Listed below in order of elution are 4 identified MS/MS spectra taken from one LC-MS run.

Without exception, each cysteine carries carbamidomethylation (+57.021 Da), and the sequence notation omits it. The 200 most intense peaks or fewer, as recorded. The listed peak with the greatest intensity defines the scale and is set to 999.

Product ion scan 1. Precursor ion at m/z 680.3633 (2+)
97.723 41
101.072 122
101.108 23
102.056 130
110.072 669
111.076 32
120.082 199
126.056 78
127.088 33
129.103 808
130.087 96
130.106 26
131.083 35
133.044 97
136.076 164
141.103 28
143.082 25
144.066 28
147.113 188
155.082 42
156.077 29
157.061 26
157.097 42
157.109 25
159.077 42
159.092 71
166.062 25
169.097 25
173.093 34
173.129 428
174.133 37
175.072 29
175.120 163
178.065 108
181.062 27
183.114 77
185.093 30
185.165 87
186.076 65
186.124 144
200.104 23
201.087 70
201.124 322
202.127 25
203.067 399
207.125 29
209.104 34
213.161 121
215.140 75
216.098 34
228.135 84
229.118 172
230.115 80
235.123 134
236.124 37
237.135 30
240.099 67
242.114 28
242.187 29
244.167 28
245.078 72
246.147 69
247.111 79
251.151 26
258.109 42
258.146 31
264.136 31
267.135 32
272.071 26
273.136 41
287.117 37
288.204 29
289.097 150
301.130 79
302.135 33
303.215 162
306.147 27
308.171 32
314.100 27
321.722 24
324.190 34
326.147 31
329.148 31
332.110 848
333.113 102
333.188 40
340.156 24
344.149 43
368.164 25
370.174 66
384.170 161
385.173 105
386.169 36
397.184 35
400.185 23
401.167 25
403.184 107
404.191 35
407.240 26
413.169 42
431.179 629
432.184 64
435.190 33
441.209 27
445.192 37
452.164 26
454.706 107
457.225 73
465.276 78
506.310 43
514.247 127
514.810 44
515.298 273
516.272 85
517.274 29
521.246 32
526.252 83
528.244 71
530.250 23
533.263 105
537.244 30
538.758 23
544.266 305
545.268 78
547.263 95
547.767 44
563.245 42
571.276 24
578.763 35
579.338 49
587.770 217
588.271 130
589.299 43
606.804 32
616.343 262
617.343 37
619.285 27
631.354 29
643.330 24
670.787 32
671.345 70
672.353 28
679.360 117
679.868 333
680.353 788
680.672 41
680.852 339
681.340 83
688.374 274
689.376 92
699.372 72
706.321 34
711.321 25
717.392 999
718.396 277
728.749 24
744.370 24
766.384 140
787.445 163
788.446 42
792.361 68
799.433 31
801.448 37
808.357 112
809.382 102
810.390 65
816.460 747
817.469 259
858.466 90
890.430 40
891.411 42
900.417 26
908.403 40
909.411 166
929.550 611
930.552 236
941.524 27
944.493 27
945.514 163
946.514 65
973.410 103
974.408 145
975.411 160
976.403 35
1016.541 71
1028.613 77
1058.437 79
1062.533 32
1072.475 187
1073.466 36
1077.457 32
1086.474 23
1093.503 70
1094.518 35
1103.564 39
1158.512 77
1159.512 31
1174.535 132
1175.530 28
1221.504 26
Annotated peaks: 717.39: y6 | 332.11: b3 | 129.10: y1-H2O | 816.46: y7 | 431.18: b4 | 929.55: y8 | 203.07: b2 | 544.27: b5 | 718.40: y6 13C | 515.30: y4 | 616.34: y5 | 817.47: y7 13C | 930.55: y8 13C | 147.11: y1 | 303.22: y2 | 102.06: immonium E | 403.18: a4 | 333.11: b3 13C | 130.09: y1-NH3 | 526.25: b5-H2O | 465.28: y8 2+ | 545.27: b5 13C | 1028.61: y9 | 432.18: b4 13C | 579.34: y10 2+ | 514.81: y9 2+ | 344.15: int DEV | 413.17: b4-H2O | 617.34: y5 13C | 404.19: a4 13C | 799.43: y7-NH3 | 175.07: a2 | 314.10: b3-H2O | 130.11: y1-H2O 13C | 643.33: b6 | 101.11: immonium K
ID: SDEVLVTTPDRK (very strong, 99%)
Theoretical neutral mass: 1358.7042 Da
Explained intensity: 39%
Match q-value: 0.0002
Order not fixed by the main ion series: S1-D2, P9-D10

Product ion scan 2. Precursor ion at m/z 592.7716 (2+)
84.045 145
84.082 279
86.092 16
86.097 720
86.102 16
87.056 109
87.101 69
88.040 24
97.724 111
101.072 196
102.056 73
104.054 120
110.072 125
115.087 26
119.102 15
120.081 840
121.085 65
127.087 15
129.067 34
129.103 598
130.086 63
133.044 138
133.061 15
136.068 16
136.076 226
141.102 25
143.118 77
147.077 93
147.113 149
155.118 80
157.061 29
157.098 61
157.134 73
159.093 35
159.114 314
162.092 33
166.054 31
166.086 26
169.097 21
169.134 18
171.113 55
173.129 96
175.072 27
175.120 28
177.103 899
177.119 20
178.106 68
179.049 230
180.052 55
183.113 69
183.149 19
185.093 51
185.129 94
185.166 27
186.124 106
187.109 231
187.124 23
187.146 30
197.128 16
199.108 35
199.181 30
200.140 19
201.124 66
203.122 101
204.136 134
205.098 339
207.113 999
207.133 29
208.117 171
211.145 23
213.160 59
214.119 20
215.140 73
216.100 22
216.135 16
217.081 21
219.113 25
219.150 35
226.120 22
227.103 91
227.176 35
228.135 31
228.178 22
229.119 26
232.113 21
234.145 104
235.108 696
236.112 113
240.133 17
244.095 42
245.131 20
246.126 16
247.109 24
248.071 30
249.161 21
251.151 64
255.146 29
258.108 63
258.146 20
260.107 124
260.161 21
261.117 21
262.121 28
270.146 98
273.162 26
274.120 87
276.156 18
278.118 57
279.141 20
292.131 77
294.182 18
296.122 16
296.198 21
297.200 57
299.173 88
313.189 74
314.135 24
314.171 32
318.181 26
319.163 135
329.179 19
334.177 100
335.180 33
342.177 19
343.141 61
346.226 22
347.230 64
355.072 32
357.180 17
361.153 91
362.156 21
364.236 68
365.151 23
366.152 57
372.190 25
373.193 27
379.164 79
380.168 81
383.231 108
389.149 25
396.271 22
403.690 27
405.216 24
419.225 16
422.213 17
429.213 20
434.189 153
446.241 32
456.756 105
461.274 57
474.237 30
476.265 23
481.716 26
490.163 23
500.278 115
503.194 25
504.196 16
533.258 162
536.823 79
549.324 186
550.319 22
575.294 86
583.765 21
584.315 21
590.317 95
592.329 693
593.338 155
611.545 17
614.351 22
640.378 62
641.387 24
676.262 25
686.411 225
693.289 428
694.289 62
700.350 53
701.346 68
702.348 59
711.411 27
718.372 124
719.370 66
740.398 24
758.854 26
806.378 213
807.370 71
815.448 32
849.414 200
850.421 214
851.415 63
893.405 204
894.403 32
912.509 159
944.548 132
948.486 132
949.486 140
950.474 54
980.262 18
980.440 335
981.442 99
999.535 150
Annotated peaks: 177.10: a2 | 120.08: immonium F | 86.10: immonium L/I | 129.10: y1-H2O | 693.29: y6 | 205.10: b2 | 980.44: y9 | 84.08: immonium K-NH3 | 187.11: y2-NH3 | 806.38: y7 | 893.41: y8 | 533.26: y5 | 434.19: y4 | 147.11: y1 | 133.04: immonium C(cam) | 319.16: y3 | 204.14: y2 | 186.12: y2-H2O | 981.44: y9 13C | 361.15: b4-H2O | 274.12: b3-H2O | 379.16: b4 | 292.13: b3 | 87.10: immonium L/I 13C | 178.11: a2 13C | 121.09: immonium F 13C | 130.09: y1-NH3 | 694.29: y6 13C | 894.40: y8 13C | 474.24: b5-H2O | 373.19: int LCV | 403.69: y7 2+ | 481.72: y9-H2O 2+ | 676.26: y6-NH3 | 88.04: immonium D | 490.16: int CVDD | 362.16: b4-H2O 13C | 583.77: prec-H2O 2+
ID: GFSSLCVDDGK (very strong, 99%)
Theoretical neutral mass: 1183.5179 Da
Explained intensity: 38%
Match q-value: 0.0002
Order not fixed by the main ion series: G1-F2
Another precursor seems to contribute: SFVMQENISK, charge 2, m/z 591.80; its peaks: 234.15: y2 | 235.11: b2 | 334.18: b3 | 347.23: y3 | 461.27: y4 | 590.32: y5 | 718.37: y6 | 849.41: y7 | 948.49: y8

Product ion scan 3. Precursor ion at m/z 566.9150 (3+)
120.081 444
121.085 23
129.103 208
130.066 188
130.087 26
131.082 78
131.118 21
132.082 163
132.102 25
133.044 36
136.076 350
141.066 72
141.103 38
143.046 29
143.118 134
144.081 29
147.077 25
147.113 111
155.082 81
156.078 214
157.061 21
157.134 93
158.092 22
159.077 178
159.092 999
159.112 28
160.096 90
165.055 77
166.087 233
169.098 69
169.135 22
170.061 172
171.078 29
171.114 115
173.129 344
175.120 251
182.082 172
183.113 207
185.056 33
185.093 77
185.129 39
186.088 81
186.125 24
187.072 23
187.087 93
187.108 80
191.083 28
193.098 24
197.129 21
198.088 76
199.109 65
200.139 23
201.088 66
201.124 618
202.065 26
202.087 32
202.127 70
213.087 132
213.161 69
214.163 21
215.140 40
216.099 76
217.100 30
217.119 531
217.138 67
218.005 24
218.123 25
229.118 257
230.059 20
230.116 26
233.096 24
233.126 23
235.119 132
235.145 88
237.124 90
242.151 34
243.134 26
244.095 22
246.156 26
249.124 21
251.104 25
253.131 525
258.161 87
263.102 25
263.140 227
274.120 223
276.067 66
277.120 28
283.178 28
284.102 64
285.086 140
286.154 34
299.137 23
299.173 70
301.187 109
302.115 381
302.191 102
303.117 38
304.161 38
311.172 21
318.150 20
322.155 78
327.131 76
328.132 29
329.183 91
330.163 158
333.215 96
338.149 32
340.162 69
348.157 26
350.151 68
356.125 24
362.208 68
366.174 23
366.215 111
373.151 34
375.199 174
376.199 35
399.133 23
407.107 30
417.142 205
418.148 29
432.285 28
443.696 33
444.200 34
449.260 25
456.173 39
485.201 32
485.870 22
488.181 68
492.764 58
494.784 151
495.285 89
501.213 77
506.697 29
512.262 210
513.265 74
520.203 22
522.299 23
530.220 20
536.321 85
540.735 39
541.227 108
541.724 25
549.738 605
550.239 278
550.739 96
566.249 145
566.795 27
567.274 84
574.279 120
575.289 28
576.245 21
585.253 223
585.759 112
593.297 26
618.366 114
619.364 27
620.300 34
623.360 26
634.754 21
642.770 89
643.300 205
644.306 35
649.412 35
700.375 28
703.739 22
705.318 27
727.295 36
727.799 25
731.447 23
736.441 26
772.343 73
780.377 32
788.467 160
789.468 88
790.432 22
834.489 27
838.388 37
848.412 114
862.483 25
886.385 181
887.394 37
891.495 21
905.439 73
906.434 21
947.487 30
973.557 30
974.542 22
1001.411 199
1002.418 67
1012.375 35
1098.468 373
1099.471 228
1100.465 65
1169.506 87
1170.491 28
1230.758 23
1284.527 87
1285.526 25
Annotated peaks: 159.09: immonium W | 201.12: a2 | 549.74: y9 2+ | 1098.47: y9 | 550.24: y9 2+ 13C | 229.12: b2 | 175.12: y1 | 1099.47: y9 13C | 585.25: y10 2+ | 512.26: y4 | 417.14: int DWD | 643.30: y5 | 1001.41: y8 | 886.39: y7 | 375.20: y3 | 585.76: y10 2+ 13C | 541.23: y9-NH3 2+ | 550.74: y9 2+ 13C2 | 160.10: immonium W 13C | 642.77: y11 2+ | 1284.53: y11 | 1169.51: y10 | 322.16: y5 2+ | 501.21: y8 2+ | 327.13: int PDN | 513.27: y4 13C | 772.34: y6 | 202.13: a2 13C | 488.18: int DWDA | 1002.42: y8 13C | 1100.47: y9 13C2 | 540.74: y9-H2O 2+ | 456.17: int PDNE | 304.16: y2 | 887.39: y7 13C | 727.30: y12-NH3 2+ | 376.20: y3 13C | 644.31: y5 13C | 373.15: int WDA | 286.15: y2-H2O | 444.20: y7 2+ 13C | 443.70: y7 2+ | 338.15: int HAE | 328.13: int PDN 13C | 418.15: int DWD 13C | 1285.53: y11 13C | 727.80: y12-NH3 2+ 13C | 541.72: y9-NH3 2+ 13C | 158.09: y1-NH3 | 576.25: y10-H2O 2+ | 530.22: b4
ID: IDWDAPDNEMHAER (very strong, 99%)
Theoretical neutral mass: 1697.7104 Da
Explained intensity: 38%
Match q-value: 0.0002
Order not fixed by the main ion series: I1-D2

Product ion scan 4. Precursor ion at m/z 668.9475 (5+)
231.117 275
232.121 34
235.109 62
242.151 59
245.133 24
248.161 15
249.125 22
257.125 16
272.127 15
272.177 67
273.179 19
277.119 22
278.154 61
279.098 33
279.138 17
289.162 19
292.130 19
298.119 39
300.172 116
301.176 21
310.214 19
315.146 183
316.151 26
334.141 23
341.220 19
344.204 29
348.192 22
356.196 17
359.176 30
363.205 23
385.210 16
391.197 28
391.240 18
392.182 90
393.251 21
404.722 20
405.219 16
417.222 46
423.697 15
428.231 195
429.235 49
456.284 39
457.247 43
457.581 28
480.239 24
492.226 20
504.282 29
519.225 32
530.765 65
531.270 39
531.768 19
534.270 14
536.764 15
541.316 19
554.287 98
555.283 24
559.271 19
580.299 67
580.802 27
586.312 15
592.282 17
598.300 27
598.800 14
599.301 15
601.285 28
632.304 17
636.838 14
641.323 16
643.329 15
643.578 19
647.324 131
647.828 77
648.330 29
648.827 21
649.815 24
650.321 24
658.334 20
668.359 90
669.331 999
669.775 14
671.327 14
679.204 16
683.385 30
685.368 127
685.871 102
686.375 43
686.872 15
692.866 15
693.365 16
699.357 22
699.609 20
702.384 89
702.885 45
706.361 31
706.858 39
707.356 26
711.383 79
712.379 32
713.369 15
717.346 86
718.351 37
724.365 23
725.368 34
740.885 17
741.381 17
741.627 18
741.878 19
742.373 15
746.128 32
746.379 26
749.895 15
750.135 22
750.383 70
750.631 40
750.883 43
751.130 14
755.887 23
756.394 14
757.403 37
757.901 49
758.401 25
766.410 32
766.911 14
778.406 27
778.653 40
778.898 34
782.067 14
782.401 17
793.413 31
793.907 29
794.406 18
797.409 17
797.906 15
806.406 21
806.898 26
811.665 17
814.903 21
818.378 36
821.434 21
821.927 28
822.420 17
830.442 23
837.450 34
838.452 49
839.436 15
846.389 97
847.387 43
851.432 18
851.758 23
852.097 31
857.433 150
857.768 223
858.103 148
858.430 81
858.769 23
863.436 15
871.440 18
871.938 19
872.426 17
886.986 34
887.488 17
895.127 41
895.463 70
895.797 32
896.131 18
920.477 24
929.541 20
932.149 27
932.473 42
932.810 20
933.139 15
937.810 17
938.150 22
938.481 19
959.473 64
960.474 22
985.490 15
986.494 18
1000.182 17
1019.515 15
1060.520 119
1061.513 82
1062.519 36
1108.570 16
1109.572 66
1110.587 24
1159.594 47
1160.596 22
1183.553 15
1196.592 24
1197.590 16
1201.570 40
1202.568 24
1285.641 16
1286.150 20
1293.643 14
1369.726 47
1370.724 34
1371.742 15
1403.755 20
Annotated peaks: 231.12: b2 | 857.77: y22 3+ 13C | 428.23: int IWQ | 857.43: y22 3+ | 858.10: y22 3+ 13C2 | 685.37: y11 2+ | 1060.52: y8 | 685.87: y11 2+ 13C | 554.29: y4 | 846.39: y6 | 717.35: y5 | 858.43: y22 3+ 13C3 | 895.46: y23 3+ 13C | 580.30: y9 2+ | 530.77: y8 2+ | 959.47: y7 | 429.24: int IWQ 13C | 1369.73: y11 | 1159.59: y9 | 417.22: y3 | 457.25: y11 3+ | 686.38: y11 2+ 13C2 | 847.39: y6 13C | 895.13: y23 3+ | 531.27: y8 2+ 13C | 718.35: y5 13C | 232.12: b2 13C | 1370.72: y11 13C | 895.80: y23 3+ 13C2 | 793.41: y13 2+ | 359.18: y5 2+ | 344.20: b3 | 793.91: y13 2+ 13C | 457.58: y11 3+ 13C | 580.80: y9 2+ 13C | 480.24: y7 2+ | 755.89: b13-H2O 2+ | 960.47: y7 13C | 938.15: y24 3+ 13C | 1160.60: y9 13C | 1286.15: y22 2+ 13C | 289.16: y2 | 938.48: y24 3+ 13C2 | 531.77: y8 2+ 13C2 | 559.27: int MIWQ | 541.32: int IWQI | 310.21: int PLV | 741.88: y12-NH3 2+ 13C | 896.13: y23 3+ 13C3 | 986.49: b17 2+ | 794.41: y13 2+ 13C2 | 741.38: y12-NH3 2+ | 937.81: y24 3+ | 740.89: y12-H2O 2+ | 782.40: y20 3+ 13C | 1285.64: y22 2+ | 742.37: y12-NH3 2+ 13C2 | 686.87: y11 2+ 13C3 | 749.90: y12 2+ | 423.70: y6 2+ | 782.07: y20 3+ | 636.84: y10 2+ | 534.27: int PEHGL | 756.39: b13-H2O 2+ 13C | 671.33: int PEHGLH
ID: VMIWQIPEHGLHSNISEPLVTLEYHQNR (very strong, 99%)
Theoretical neutral mass: 3339.6823 Da
Explained intensity: 38%
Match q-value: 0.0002
Order not fixed by the main ion series: V1-M2, P7-E8, H9-I15, N27-R28
Another precursor seems to contribute: GRPGETLPPFDFEALETK, charge 3, m/z 668.68; its peaks: 248.16: y2 | 598.30: b6 | 711.38: b7 | 1196.59: y10 | 1293.64: y11

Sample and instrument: Sample origin: Nematostella vectensis. Experimental condition: material: whole polyps (3 females pooled); strain: North Carolina population; treatment: control (20 °C, normal conditions). Digestion: trypsin. Run on Q Exactive, fragmented with HCD.